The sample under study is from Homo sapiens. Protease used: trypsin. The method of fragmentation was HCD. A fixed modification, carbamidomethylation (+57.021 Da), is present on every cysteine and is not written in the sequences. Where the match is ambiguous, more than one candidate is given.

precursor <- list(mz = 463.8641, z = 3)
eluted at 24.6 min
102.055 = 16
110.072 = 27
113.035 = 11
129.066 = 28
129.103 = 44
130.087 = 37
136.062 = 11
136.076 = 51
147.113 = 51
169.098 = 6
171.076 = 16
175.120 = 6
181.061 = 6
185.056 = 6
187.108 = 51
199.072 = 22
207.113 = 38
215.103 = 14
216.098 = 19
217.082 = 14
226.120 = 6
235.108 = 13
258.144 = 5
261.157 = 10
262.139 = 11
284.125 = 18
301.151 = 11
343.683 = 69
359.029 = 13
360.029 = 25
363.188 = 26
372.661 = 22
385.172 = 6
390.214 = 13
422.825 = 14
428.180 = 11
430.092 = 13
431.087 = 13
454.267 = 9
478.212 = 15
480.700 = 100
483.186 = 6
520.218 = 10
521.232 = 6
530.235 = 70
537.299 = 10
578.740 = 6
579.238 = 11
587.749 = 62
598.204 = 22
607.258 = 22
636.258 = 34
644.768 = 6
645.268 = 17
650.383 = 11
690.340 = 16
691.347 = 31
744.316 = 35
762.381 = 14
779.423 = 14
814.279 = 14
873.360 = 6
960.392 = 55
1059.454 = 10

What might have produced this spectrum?
TNN(deam)VSEHEDTDK
Posterior probability: 95%

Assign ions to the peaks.
147.113 [y1] | 262.139 [y2] | 363.188 [y3] | 478.212 [y4] | 607.258 [y5] | 744.316 [y6] | 372.661 [y6(2+)] | 873.360 [y7] | 960.392 [y8] | 480.700 [y8(2+)] | 1059.454 [y9] | 530.235 [y9(2+)] | 587.749 [y10(2+)] | 644.768 [y11(2+)] | 216.098 [b2] | 129.103 [y1-18] | 130.087 [y1-17] | 428.180 [y7-18(2+)] | 521.232 [y9-18(2+)] | 578.740 [y10-18(2+)] | 579.238 [y10-17(2+)] | 636.258 [y11-17(2+)] | 199.072 [b2-17] | 169.098 [VS-18 internal] | 187.108 [VS internal] | 215.103 [N(deam)V internal] | 217.082 [SE internal] | 483.186 [SEHE internal] | 102.055 [immonium E] | 110.072 [immonium H]

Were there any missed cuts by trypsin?
None.